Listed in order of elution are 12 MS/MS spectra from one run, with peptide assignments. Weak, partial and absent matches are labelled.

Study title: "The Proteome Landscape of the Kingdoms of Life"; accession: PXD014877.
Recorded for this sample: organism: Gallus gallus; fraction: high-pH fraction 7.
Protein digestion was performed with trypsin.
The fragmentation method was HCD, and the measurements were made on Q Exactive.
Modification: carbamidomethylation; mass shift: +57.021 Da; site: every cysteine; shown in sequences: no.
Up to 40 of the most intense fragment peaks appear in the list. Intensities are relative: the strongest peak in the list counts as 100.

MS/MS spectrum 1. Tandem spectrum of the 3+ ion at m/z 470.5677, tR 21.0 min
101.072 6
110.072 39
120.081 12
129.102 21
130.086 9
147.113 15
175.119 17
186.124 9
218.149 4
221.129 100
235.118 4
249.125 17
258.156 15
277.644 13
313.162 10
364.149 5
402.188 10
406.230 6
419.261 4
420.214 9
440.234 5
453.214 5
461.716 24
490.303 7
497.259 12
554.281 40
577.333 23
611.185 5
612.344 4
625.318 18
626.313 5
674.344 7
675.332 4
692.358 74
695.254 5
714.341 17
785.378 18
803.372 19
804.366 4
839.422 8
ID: KLEGGGDGAAGGGAHR
Conf.: 90%
Share of listed intensity explained: 30%
Taxon: Gallus gallus
Neutral mass: 1408.681 Da
Fragment matches:
110.072 imm H
175.119 y1
277.644 y6(2+)
313.162 y7(2+)
440.234 y4
497.259 y5
554.281 y6
625.318 y7
714.341 b8
785.378 b9

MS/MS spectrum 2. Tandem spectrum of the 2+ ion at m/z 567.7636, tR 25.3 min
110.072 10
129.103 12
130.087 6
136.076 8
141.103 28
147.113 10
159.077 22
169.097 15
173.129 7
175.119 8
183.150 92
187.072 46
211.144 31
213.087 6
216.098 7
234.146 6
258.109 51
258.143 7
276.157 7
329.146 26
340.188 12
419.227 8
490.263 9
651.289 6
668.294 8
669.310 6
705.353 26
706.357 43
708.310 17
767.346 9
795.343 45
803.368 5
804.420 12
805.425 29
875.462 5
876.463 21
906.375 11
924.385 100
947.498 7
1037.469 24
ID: PIESGSCASAR
Conf.: 99%
Share of listed intensity explained: 46%
Taxon: Gallus gallus
Neutral mass: 1133.513 Da
Fragment matches:
159.077 internal-AS
175.119 y1
183.150 a2
211.144 b2
340.188 b3
651.289 y6
708.310 y7
795.343 y8
906.375 y9-H2O
924.385 y9
1037.469 y10
Likely co-fragmented peptide: DAAAVSQAGQSK (2+, m/z 566.78): y1 147.113, b2 187.072, y2 234.146, b3 258.109, b4 329.146, y4 419.227, y5 490.263, y7 705.353, y8 804.420, y9 875.462

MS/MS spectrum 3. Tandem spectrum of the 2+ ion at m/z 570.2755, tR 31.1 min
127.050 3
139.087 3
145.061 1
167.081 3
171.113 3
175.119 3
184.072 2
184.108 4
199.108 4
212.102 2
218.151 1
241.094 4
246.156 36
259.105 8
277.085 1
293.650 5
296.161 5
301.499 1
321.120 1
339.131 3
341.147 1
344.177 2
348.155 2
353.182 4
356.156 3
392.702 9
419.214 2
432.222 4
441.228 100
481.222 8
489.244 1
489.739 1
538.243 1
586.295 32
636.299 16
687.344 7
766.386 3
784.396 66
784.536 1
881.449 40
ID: GSNPPTPQDAR
Conf.: 99%
Share of listed intensity explained: 92%
Taxon: Gallus gallus
Neutral mass: 1138.536 Da
Fragment matches:
127.050 b2-H2O
145.061 b2
171.113 internal-PT-CO
175.119 y1
184.108 internal-NP-CO
199.108 internal-PT
212.102 internal-NP
241.094 b3-H2O
246.156 y2
259.105 b3
293.650 y5(2+)
296.161 internal-PPT
339.131 b4-NH3
341.147 internal-PQD
344.177 y6(2+)
356.156 b4
392.702 y7(2+)
432.222 y8-H2O(2+)
441.228 y8(2+)
489.244 y4
489.739 y9-NH3(2+)
586.295 y5
636.299 internal-PPTPQD
687.344 y6
766.386 y7-H2O
784.396 y7
881.449 y8

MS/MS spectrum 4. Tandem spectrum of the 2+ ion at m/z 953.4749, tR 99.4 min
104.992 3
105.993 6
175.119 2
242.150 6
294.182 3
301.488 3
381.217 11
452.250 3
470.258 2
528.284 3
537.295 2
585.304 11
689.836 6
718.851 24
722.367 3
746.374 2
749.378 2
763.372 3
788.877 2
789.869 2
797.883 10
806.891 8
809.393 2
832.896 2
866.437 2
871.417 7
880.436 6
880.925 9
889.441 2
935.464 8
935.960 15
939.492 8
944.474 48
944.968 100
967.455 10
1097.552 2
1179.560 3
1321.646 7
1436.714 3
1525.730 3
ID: QLIDTRPDSASHGFSFK
Conf.: 99%
Share of listed intensity explained: 86%
Taxon: Gallus gallus
Neutral mass: 1904.935 Da
Fragment matches:
242.150 b2
294.182 y2
381.217 y3
452.250 b4-H2O
470.258 b4
528.284 y4
585.304 y5
689.836 b13(2+)
718.851 y13(2+)
722.367 y6
763.372 b14(2+)
797.883 b15-H2O(2+)
806.891 b15(2+)
809.393 y7
832.896 y15(2+)
871.417 b16-H2O(2+)
880.436 y8
880.925 y16-NH3(2+)
889.441 y16(2+)
939.492 b8
944.474 precursor-H2O(2+)
944.968 precursor-NH3(2+)
967.455 y9
1097.552 b10
1179.560 y11
1321.646 b12
1436.714 y13
1525.730 b14

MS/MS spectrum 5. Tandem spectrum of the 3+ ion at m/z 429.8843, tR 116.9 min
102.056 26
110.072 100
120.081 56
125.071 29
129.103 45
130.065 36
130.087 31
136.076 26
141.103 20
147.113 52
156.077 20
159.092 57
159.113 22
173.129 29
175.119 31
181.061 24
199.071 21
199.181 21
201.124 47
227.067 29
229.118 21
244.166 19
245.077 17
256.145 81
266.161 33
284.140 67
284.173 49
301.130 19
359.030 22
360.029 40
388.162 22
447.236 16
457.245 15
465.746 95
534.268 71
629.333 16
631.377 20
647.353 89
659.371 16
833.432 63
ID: EDLPWLSYHK
Conf.: 99%
Share of listed intensity explained: 72%
Taxon: Gallus gallus
Neutral mass: 1286.631 Da
Fragment matches:
102.056 a1
110.072 imm H
129.103 y1-H2O
130.087 y1-NH3
136.076 imm Y
147.113 y1
159.092 imm W
173.129 internal-LS-CO
201.124 internal-LS
227.067 b2-H2O
229.118 internal-DL
245.077 b2
256.145 internal-PW-CO
266.161 y2-H2O
284.140 internal-PW
284.173 y2
301.130 internal-YH
388.162 internal-SYH
447.236 y3
465.746 y7(2+)
534.268 y4
647.353 y5
833.432 y6

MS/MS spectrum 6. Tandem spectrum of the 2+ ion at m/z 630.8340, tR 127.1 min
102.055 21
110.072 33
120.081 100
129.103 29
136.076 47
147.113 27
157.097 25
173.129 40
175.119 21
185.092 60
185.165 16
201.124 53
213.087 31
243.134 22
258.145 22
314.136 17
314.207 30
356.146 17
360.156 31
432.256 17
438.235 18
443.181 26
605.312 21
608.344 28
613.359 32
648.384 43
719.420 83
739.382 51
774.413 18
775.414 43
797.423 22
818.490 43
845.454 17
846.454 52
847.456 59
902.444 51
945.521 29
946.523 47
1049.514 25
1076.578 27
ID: SPEEVAGLVGFR
Conf.: 99%
Share of listed intensity explained: 35%
Taxon: Gallus gallus
Neutral mass: 1259.653 Da
Fragment matches:
102.055 imm E
120.081 imm F
157.097 a2
175.119 y1
185.092 b2
314.136 b3
356.146 internal-PEE
443.181 b4
648.384 y6
719.420 y7
818.490 y8
1076.578 y10
Likely co-fragmented peptide: DPFYMGLYQK (2+, m/z 631.30): y1 147.113, b2 213.087, b3 360.156, y3 438.235, y5 608.344, y6 739.382, y7 902.444, y8 1049.514

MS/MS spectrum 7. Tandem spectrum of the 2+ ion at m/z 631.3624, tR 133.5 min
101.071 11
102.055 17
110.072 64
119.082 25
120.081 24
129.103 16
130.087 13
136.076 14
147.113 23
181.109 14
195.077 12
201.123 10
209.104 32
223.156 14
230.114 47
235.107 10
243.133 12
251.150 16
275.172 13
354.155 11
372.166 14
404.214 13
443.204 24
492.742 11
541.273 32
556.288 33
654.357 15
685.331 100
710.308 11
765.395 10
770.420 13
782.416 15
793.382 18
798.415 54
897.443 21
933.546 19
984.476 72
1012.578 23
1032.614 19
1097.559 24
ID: TQVDGQLFLIK
Conf.: 90%
Share of listed intensity explained: 19%
Taxon: Gallus gallus
Neutral mass: 1260.710 Da
Fragment matches:
101.071 imm Q
120.081 imm F
129.103 y1-H2O
130.087 y1-NH3
147.113 y1
230.114 b2
933.546 y8
1032.614 y9

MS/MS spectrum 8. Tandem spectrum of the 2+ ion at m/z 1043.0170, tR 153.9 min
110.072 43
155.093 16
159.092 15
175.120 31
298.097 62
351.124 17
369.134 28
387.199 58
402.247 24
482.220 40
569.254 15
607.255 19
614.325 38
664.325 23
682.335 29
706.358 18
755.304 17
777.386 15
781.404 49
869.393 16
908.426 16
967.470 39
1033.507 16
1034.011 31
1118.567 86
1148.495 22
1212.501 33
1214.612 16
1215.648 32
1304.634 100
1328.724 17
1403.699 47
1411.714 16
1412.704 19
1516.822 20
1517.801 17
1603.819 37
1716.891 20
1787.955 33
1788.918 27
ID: HCALSLVGEPIMYPDINR
Conf.: 99%
Share of listed intensity explained: 68%
Taxon: Gallus gallus
Neutral mass: 2084.019 Da
Fragment matches:
110.072 imm H
175.120 y1
298.097 b2
351.124 b3-H2O
369.134 b3
402.247 y3
482.220 b4
569.254 b5
614.325 y5
664.325 b6-H2O
682.335 b6
777.386 y6
781.404 b7
908.426 y7
967.470 b9
1034.011 precursor-H2O(2+)
1118.567 y9
1304.634 y11
1403.699 y12
1603.819 y14
1716.891 y15
1787.955 y16

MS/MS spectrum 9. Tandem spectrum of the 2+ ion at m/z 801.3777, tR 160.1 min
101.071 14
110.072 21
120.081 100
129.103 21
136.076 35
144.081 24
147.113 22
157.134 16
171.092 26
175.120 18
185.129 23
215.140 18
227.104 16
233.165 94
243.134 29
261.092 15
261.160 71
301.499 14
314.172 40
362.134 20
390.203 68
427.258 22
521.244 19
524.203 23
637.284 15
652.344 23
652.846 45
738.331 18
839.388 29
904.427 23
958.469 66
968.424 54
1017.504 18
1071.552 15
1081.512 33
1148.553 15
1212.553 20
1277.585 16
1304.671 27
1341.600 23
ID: FLEMIETTLDM[Oxidation]DK
Conf.: 99%
Share of listed intensity explained: 59%
Taxon: Gallus gallus
Neutral mass: 1600.741 Da
Fragment matches:
120.081 imm F
129.103 y1-H2O
147.113 y1
215.140 internal-TL
233.165 a2
243.134 internal-LE
261.092 internal-EM
261.160 b2
390.203 b3
521.244 b4
524.203 y4
637.284 y5
738.331 y6
839.388 y7
904.427 y8-CH4SO
968.424 y8
1081.512 y9
1148.553 y10-CH4SO
1212.553 y10
1341.600 y11

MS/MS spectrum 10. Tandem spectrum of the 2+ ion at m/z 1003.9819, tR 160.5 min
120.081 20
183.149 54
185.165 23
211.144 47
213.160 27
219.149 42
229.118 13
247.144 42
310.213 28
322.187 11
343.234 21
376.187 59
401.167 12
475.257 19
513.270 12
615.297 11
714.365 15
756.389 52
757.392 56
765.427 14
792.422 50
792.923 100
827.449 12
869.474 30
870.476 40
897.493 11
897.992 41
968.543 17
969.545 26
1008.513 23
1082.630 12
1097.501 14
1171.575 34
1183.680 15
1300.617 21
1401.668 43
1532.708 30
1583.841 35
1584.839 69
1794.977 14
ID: FVEVMTEYNETQTLFR
Conf.: 99%
Share of listed intensity explained: 29%
Neutral mass: 2005.949 Da
Fragment matches:
120.081 imm F
219.149 a2
247.144 b2
322.187 y2
376.187 b3
475.257 b4
765.427 y6
1008.513 y8
1171.575 y9
1300.617 y10
1401.668 y11
1532.708 y12
Likely co-fragmented peptide: IVPLPSSETLVLPNSDPVK (2+, m/z 1003.07): b2 213.160, b3 310.213, y3 343.234, y7 756.389, y8 869.474, y9 968.543

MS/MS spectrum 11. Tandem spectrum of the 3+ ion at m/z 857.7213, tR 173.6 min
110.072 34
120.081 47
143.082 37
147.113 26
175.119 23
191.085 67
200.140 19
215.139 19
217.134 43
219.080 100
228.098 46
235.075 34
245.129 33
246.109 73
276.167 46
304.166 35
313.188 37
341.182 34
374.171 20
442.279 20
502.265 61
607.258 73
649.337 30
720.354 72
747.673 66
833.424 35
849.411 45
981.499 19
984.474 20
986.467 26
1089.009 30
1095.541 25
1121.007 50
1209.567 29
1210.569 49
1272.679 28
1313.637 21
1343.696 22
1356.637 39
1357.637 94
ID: SMIPFEQM[Oxidation]TFEDLHEAFPETR
Conf.: 75%
Could also be: SM[Oxidation]IPFEQMTFEDLHEAFPETR (prob. 10%)
Taxon: Gallus gallus
Neutral mass: 2570.142 Da
Fragment matches, taking the likeliest candidate:
110.072 imm H
120.081 imm F
175.119 y1
191.085 a2
219.080 b2
276.167 y2
304.166 a3
374.171 internal-PFE
502.265 y4
649.337 y5
849.411 y7
986.467 y8
Likely co-fragmented peptide: SGTIFDNFLITDDEK (2+, m/z 857.91): y1 147.113, b3 246.109, y5 607.258, y7 833.424, y10 1209.567, y11 1356.637

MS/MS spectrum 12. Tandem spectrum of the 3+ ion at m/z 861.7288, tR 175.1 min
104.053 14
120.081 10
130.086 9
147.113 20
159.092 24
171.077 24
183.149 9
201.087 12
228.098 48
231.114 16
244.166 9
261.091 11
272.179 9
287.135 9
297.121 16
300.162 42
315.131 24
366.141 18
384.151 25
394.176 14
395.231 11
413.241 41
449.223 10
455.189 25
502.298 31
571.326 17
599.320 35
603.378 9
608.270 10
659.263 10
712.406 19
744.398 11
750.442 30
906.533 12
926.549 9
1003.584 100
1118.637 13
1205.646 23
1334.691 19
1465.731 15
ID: [Acetyl]-AGGSSAGEWCLMESDPGVFTELIK
Conf.: 99%
Share of listed intensity explained: 62%
Neutral mass: 2582.165 Da
Fragment matches:
104.053 imm M
120.081 imm F
130.086 y1-NH3
147.113 y1
159.092 imm W
171.077 b2
228.098 b3
261.091 internal-ME
287.135 a4
297.121 b4-H2O
315.131 b4
384.151 b5-H2O
455.189 b6-H2O
502.298 y9(2+)
603.378 y5
659.263 b8
750.442 y6
906.533 y8
1003.584 y9
1205.646 y11
1334.691 y12
1465.731 y13